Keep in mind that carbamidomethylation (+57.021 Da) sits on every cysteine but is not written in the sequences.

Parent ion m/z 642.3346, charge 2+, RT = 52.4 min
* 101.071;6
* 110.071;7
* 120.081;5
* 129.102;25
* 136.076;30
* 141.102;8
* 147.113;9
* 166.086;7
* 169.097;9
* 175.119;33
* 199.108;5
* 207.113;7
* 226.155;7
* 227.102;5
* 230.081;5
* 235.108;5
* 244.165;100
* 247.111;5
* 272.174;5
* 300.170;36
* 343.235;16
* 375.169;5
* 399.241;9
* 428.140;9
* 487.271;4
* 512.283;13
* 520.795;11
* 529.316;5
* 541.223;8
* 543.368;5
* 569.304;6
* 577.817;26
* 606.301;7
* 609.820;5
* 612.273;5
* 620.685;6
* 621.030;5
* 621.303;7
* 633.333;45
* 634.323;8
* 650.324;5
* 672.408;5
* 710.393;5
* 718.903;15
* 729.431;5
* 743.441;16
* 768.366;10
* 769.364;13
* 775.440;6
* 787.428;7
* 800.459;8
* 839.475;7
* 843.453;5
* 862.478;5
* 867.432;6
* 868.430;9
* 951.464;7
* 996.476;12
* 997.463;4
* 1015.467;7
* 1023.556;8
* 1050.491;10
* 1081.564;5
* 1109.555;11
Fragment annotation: 633.333 is precursor-H2O++, 175.119 is y1, 577.817 is y10++, 512.283 is y9-NH3++, 996.476 is b9, 1109.555 is b10, 520.795 is y9++, 1023.556 is y9-NH3, 787.428 is y7, 569.304 is y10-NH3++, 672.408 is y6, 1081.564 is a10, 543.368 is y5, 612.273 is b5
Sequence: ENPRDELAAIR 0.99
Theoretical neutral mass: 1282.6630 Da
Share of listed intensity explained: 27%
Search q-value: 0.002
Observed mass: 1282.655 Da
Order taken from the database: P3-R4, L7-A9

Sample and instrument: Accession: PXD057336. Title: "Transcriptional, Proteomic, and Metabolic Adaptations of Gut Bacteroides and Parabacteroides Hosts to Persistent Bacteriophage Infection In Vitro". Enzymatic digestion was performed using trypsin. Instrument used: Orbitrap Exploris 480. Fragmentation used: HCD.